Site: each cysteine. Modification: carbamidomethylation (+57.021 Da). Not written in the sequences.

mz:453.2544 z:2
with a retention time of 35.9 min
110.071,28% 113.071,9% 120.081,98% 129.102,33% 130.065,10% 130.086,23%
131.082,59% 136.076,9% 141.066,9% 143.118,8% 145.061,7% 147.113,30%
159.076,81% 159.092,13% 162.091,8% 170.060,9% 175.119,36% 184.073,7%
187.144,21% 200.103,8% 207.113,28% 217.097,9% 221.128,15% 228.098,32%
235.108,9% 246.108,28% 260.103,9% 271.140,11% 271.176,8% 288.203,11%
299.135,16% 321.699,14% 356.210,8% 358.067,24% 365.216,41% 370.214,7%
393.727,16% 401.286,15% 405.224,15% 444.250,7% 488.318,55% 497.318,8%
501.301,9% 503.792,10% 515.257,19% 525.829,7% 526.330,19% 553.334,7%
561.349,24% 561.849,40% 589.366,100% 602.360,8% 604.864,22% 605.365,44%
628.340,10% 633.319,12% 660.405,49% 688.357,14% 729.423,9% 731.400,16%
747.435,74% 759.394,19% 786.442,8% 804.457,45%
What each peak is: 175.119 = y1, 288.203 = y2, 401.286 = y3, 488.318 = y4, 589.366 = y5, 660.405 = y6, 747.435 = y7, 804.457 = y8, 159.076 = b2, 246.108 = b3, 731.400 = b8, 271.176 = y2-NH3, 321.699 = y6-H2O^2, 729.423 = y7-H2O, 365.216 = y7-H2O^2, 786.442 = y8-H2O, 393.727 = y8-H2O^2, 141.066 = b2-H2O, 228.098 = b3-H2O, 299.135 = b4-H2O, 131.082 = a2, 444.250 = p-H2O^2, 145.061 = internal GS
Best candidate: TGSATSLLR (confidence 0.99)
Modifications: none
Calculated mass: 904.4978 Da
Precursor mass error: -3.9 ppm
Matched intensity: 51%
Bond coverage: 8 of 8
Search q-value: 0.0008
Protein match: Protein phosphatase, regulatory subunit PPP1R3C/D (A0A0F7SU10)
Taxon: Phaffia rhodozyma
Order not shown by the fragments: none

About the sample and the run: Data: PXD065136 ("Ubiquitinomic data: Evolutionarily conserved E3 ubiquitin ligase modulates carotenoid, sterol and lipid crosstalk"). The material is from Phaffia rhodozyma. Sample conditions: strain: CBS 6938; genotype: wild type; material: cells; time: 12 h culture; extract: K-ε-GG ubiquitin remnant peptide enrichment. Protein digestion was performed with trypsin. Instrument: Q Exactive HF-X (fragmentation by HCD).